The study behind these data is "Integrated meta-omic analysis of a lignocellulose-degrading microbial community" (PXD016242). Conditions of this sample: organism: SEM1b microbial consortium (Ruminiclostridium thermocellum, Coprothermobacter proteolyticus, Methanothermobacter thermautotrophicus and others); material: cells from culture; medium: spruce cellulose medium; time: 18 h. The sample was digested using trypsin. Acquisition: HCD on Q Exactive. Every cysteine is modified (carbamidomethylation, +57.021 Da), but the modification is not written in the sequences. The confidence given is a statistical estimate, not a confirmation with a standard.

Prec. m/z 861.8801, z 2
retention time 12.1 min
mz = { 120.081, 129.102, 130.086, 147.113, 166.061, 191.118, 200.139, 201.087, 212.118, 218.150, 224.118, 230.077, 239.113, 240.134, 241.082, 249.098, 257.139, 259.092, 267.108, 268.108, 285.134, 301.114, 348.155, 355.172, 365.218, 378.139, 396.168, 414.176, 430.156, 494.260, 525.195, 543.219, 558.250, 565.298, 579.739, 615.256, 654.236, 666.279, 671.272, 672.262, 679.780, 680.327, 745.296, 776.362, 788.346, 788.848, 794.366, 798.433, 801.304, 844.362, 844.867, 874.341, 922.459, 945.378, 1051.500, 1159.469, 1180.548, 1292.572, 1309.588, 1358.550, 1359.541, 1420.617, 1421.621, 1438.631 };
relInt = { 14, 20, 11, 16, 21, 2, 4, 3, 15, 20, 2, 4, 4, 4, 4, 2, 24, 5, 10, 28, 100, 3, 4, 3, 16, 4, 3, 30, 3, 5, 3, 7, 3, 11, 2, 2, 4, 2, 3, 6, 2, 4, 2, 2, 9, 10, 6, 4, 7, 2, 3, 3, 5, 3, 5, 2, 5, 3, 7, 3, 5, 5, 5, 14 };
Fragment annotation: {"285.134": "b2", "414.176": "b3", "257.139": "a2", "129.102": "y1-H2O", "218.150": "y2", "147.113": "y1", "365.218": "y3", "120.081": "Imm-F", "1438.631": "y12", "565.298": "y5", "130.086": "y1-NH3", "267.108": "internal-HE", "788.848": "y13^2+ M+1", "788.346": "y13^2+", "543.219": "b4", "1309.588": "y11", "801.304": "b6", "672.262": "b5", "794.366": "y7", "1180.548": "y10", "1051.500": "y9", "494.260": "y4", "1420.617": "y12-H2O", "1421.621": "y12-H2O M+1", "922.459": "y8", "259.092": "internal-EE", "680.327": "y6", "348.155": "internal-AEF", "239.113": "internal-HE-CO", "230.077": "internal-ND", "241.082": "internal-EE-H2O", "200.139": "y2-H2O", "201.087": "internal-AE", "525.195": "internal-HEEE", "301.114": "internal-NDA", "1358.550": "b11", "1292.572": "y11-NH3", "430.156": "internal-NDAE", "396.168": "b3-H2O", "679.780": "b11^2+", "776.362": "y7-H2O", "579.739": "b9^2+", "615.256": "b10^2+", "249.098": "internal-HE-H2O"}
Best hit: FHEEEEKNDAEFAK (very strong, 99%)
Mods: none
Calculated monoisotopic mass: 1721.7533 Da
Share of listed intensity explained: 79%
Organism: Coprothermobacter proteolyticus
Precursor neutral mass: 1721.746 Da
Order not shown by the fragments: none